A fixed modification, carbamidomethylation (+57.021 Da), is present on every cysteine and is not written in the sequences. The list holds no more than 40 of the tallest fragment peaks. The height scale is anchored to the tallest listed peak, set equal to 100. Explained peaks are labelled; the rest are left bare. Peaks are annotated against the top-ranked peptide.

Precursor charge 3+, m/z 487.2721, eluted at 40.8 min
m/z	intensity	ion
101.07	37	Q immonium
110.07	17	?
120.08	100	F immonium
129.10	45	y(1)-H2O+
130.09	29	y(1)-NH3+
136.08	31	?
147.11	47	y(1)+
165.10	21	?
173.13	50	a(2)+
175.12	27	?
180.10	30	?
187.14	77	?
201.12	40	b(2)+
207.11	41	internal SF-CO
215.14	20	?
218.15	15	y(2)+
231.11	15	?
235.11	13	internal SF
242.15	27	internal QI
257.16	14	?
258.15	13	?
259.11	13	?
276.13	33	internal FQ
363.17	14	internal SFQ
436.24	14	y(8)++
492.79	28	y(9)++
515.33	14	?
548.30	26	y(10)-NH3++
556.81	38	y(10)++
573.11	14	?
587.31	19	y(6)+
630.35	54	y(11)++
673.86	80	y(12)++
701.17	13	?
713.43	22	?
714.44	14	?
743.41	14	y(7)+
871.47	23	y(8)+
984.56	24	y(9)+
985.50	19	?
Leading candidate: ISFQIQRPQGSAK, probability 0.99
Mods: none
Calculated mass: 1458.7943 Da
Matched intensity: 69%
From protein: Replication protein, putative (Pden_2912, A1B652)
Residues: 321-333

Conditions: Organism: Paracoccus denitrificans PD1222. Sample details: strain: PD1222; material: cells; time: mid-exponential phase; extract: SDS lysate, tryptic peptides (SP3). Digestion was done with trypsin. The spectra were recorded on Q Exactive.